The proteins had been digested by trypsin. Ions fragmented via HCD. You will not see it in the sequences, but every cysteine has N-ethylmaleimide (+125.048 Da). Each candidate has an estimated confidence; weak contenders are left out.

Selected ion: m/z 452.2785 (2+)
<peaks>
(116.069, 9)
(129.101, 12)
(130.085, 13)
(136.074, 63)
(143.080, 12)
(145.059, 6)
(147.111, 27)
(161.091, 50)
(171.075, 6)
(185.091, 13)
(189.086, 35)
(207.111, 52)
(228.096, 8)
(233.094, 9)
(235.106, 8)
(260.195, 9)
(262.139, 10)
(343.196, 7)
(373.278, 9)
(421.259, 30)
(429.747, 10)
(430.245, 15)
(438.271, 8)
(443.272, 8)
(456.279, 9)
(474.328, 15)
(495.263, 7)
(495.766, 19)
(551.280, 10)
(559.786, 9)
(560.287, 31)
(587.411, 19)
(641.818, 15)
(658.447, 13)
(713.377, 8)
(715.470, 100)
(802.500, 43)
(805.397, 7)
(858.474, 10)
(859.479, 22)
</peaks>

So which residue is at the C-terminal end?
That is lysine (K).

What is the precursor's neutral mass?
Neutral mass = 2 × (m/z − 1.00728) = 902.542 Da.

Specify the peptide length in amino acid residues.
The peptide has 9 residues.

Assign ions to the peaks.
y1 +K 147.111
y2 +I 260.195
y3 +L 373.278
y4 +T 474.328
y5 +L 587.411
y6 +A 658.447
y7 +G 715.470
y8 +S 802.500
b2 +TS 189.086
y1-H2O 129.101
y1-NH3 130.085
b2-H2O 171.075
b3-H2O 228.096
a2 161.091
p-H2O 2+ 443.272
internal-SG 145.059
internal-GALT 343.196

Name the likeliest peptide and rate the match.
1) TSGALTLIK 99%